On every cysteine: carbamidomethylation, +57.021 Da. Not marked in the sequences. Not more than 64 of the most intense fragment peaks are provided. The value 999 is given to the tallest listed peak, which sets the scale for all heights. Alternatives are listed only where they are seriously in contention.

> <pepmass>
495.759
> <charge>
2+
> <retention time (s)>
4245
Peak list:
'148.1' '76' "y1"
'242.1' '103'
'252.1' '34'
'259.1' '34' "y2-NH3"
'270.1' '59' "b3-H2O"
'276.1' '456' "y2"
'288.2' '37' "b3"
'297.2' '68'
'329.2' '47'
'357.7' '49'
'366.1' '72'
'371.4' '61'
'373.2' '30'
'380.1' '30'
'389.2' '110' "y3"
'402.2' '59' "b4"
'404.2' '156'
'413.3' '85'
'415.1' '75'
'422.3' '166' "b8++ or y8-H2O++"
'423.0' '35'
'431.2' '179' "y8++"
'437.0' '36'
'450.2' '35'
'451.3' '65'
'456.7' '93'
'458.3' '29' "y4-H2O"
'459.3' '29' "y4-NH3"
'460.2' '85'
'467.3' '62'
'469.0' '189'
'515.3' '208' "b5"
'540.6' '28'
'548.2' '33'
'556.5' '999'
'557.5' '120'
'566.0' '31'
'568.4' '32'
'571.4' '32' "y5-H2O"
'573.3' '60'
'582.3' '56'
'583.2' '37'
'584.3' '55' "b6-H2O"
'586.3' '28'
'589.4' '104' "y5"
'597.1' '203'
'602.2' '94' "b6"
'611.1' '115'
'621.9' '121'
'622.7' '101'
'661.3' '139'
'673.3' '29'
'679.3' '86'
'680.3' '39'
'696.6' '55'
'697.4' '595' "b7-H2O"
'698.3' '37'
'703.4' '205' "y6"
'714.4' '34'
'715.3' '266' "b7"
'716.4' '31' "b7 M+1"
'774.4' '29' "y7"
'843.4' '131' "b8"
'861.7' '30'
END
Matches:
#1 (+42.01)-SSANLSIKE: 99%
Calculated monoisotopic mass: 989.5029 Da; Explained intensity: 44%; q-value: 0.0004; Protein's organism: Schizosaccharomyces pombe; Observed mass: 989.503 Da; Order not fixed by the main ion series: none

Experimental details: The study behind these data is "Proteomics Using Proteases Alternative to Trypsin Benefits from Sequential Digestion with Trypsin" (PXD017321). Sample organism: Schizosaccharomyces pombe OY26. Mass spectrometer LTQ Orbitrap Elite, fragmentation CID. MS2 resolution: low (0.5 m/z tolerance).